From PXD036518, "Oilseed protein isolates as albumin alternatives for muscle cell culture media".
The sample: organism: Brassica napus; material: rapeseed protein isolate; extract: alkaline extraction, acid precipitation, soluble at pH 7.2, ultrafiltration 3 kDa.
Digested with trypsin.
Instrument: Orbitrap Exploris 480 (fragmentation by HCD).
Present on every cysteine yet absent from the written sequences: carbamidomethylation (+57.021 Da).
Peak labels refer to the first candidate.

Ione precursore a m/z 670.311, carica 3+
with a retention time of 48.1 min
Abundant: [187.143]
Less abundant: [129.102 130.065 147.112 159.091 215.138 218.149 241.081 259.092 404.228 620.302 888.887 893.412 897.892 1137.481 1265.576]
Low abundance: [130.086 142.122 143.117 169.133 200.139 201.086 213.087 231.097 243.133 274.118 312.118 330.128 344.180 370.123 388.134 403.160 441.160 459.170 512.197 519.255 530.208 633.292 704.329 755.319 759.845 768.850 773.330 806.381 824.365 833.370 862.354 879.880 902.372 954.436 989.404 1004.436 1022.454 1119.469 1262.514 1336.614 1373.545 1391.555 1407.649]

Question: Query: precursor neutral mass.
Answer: Subtract 1.00728 from the m/z and multiply the result by 3: 2007.911 Da.

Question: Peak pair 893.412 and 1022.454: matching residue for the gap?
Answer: Here the gap is 129.042, a match for glutamate (E) with its residue mass of 129.043.

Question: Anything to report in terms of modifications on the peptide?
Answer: No, none.

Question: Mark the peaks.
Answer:
- 129.10: y1-H2O
- 130.09: y1-NH3
- 147.11: y1
- 159.09: W immonium
- 187.14: a2
- 200.14: y2-H2O
- 201.09: EA internal
- 215.14: b2
- 218.15: y2
- 231.10: EE-CO internal
- 241.08: EE-H2O internal
- 243.13: IE internal
- 259.09: EE internal
- 274.12: SW internal
- 312.12: EEA-H2O internal
- 330.13: EEA internal
- 344.18: b3
- 370.12: EEE-H2O internal
- 388.13: EEE internal
- 403.16: ESW internal
- 404.23: y3
- 459.17: EEEA internal
- 519.26: y4
- 620.30: y5
- 633.29: y10++
- 704.33: y12++
- 759.85: y13-H2O++
- 768.85: y13++
- 806.38: y6
- 824.37: y14-H2O++
- 833.37: y14++
- 888.89: y15-H2O++
- 893.41: y7
- 897.89: y15++
- 954.44: y16++
- 1004.44: y8-H2O
- 1022.45: y8
- 1119.47: y9-H2O
- 1137.48: y9
- 1265.58: y10
- 1336.61: y11
- 1407.65: y12

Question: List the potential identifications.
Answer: TIEEEAAKDESWTDWAK
Match probability: 99%
Could also be: n/a

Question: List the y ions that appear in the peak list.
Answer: y1, y2, y3, y4, y5, y6, y7, y8, y9, y10, y11, y12, y13, y14, y15 and y16.

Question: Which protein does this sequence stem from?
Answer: (rape) hypothetical protein (BnaAnng35040D, A0A078JTB5, Brassica napus), residues 25 to 41 (not unique: other genes encoding it, 1).

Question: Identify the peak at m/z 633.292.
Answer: m/z 633.292 is identified as y10++, representing the last 10 residues (KDESWTDWAK), charge 2+.

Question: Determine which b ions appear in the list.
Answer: b2 and b3.